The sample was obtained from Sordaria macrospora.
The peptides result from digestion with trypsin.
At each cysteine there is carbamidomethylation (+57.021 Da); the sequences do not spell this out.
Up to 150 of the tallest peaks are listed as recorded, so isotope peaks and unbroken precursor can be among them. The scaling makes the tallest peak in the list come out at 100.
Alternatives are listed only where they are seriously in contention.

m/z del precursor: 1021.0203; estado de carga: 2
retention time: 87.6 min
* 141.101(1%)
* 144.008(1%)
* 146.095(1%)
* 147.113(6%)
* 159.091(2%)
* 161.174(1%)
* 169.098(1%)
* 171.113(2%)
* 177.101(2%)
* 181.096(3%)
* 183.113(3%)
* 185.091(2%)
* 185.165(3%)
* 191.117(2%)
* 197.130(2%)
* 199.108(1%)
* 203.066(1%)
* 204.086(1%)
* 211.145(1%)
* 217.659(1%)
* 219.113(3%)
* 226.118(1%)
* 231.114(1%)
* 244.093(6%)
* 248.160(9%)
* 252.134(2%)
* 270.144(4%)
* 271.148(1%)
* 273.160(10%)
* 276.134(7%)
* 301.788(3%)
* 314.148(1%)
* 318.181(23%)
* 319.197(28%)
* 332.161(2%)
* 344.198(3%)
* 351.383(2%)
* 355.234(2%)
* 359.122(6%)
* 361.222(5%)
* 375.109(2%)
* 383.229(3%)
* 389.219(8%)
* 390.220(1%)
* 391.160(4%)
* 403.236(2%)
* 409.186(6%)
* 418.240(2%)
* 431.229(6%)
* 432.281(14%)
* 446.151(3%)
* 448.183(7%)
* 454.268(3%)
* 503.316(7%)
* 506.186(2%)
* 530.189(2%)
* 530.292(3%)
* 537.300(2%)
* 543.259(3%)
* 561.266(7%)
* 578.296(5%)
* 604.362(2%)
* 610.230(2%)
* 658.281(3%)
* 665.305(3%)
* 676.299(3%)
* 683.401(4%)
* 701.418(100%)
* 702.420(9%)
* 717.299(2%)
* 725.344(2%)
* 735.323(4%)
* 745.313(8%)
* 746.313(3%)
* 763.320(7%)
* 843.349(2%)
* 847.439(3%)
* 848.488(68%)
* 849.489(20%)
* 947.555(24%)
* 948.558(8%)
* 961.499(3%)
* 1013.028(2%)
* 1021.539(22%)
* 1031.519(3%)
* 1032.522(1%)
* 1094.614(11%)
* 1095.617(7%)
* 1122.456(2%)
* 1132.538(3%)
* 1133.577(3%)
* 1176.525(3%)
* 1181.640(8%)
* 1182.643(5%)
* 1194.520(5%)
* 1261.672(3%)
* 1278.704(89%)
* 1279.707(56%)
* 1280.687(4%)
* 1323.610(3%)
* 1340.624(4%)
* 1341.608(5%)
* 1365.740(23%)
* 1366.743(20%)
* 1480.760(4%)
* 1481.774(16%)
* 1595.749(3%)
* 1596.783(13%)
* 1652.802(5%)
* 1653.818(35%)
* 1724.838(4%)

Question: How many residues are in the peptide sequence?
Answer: A total of 20 residues.

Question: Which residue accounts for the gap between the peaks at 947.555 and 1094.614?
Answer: With a residue mass of 147.068, phenylalanine (F) matches the gap of 147.059.

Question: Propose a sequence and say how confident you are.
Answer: LGFAGN[Deamidated]DSPSFVFPTAIATK (confidence 0.98)

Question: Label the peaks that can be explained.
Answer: 147.113 y1, 248.160 y2, 319.197 y3, 432.281 y4, 503.316 y5, 604.362 y6, 701.418 y7, 848.488 y8, 947.555 y9, 1094.614 y10, 1181.640 y11, 1278.704 y12, 1365.740 y13, 1480.760 y14, 1652.802 y16, 171.113 b2, 318.181 b3, 389.219 b4, 561.266 b6, 676.299 b7, 763.320 b8, 1340.624 b13, 683.401 y7-H2O, 1261.672 y12-NH3, 543.259 b6-H2O, 658.281 b7-H2O, 745.313 b8-H2O, 843.349 b9-NH3, 1176.525 b12-NH3, 361.222 a4, 181.096 int(PT-H2O), 185.091 int(SP), 191.117 int(FA-CO), 199.108 int(PT), 203.066 int(DS), 219.113 int(FA), 244.093 int(AGN[Deamidated]), 252.134 int(PTA-H2O), 270.144 int(PTA), 276.134 int(GFA), 314.148 int(PSF-H2O), 332.161 int(PSF), 344.198 int(VFP), 359.122 int(AGN[Deamidated]D), 383.229 int(PTAI), 391.160 int(FAGN[Deamidated]), 431.229 int(PSFV), 454.268 int(PTAIA), 578.296 int(PSFVF), 271.148 int(PTA) isotope, 390.220 b4 isotope, 702.420 y7 isotope, 746.313 b8-H2O isotope, 849.489 y8 isotope, 948.558 y9 isotope, 1095.617 y10 isotope, 1182.643 y11 isotope, 1279.707 y12 isotope, 1366.743 y13 isotope